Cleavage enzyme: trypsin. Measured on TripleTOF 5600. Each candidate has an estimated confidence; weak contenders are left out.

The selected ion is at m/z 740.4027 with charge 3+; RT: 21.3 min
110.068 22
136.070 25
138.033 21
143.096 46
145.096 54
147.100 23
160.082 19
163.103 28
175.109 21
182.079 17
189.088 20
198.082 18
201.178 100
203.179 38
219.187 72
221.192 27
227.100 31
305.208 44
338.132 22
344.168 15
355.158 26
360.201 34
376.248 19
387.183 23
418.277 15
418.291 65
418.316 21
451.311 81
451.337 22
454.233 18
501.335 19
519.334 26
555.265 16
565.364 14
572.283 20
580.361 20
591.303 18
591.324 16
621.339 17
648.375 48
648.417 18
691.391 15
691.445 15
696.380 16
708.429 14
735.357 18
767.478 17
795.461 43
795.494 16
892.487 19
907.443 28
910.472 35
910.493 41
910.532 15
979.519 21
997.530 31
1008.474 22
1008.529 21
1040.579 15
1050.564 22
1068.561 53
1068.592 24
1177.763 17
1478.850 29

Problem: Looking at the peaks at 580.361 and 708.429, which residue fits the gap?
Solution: Gap of 128.068 observed, consistent with residue mass 128.059 for glutamine (Q).

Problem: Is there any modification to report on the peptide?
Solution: Yes, the peptide is modified: an iTRAQ 8-plex tag on the N-terminus, deamidation on N5 and an iTRAQ 8-plex tag on K14.

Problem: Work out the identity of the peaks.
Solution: b1 418.291, y1 451.311, b2-H2O 501.335, y2 580.361, b3 648.375, y3-NH3 691.391, y3 708.429, b4 795.461, b5-H2O 892.487, b5 910.472, b6-H2O 979.519, b6 997.530, b7 1068.561

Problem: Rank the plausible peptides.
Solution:
* (+304.21)-ITEFN(+0.98)SALQSDQEK(+304.21) [secure]

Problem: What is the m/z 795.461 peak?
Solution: Identity of m/z 795.461: b4 - the first 4 residues (ITEF), charge 1+.

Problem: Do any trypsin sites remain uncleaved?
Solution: Zero.

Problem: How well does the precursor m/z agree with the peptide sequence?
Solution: By calculation the m/z is 740.3932, which means an error of +12.8 ppm.

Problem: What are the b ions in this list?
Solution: b1, b3, b4, b5, b6 and b7.